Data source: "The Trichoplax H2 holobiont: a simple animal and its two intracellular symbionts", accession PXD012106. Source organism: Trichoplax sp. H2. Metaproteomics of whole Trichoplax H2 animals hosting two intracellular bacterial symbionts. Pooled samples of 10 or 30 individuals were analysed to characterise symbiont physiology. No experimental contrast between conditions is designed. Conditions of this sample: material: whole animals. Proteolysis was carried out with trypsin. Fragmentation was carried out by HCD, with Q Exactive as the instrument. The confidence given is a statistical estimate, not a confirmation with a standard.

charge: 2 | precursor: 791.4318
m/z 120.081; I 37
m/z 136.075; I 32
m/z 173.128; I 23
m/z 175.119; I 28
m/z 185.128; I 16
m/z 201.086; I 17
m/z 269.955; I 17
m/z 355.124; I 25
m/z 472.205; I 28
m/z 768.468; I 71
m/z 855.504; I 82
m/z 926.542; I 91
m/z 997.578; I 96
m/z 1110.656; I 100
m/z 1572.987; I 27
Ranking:
1. EAGDVIAASPAALQLR, fairly high, 90%
Mods: none; Precursor mass error: -2.0 ppm; Explained intensity: 80%; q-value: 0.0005; Source protein: Band 7 domain-containing protein (TRIADDRAFT_36941, B3RKV9); Position in protein: 188-203; Precursor neutral mass: 1580.849 Da; Order not fixed by the main ion series: E1-A2, G3-V5, P10-L15
Ions assigned: y1 at 175.119, IA internal at 185.128, b2 at 201.086, b4-18 at 355.124, b5 at 472.205, y7 at 768.468, y8 at 855.504, y9 at 926.542, y10 at 997.578, y11 at 1110.656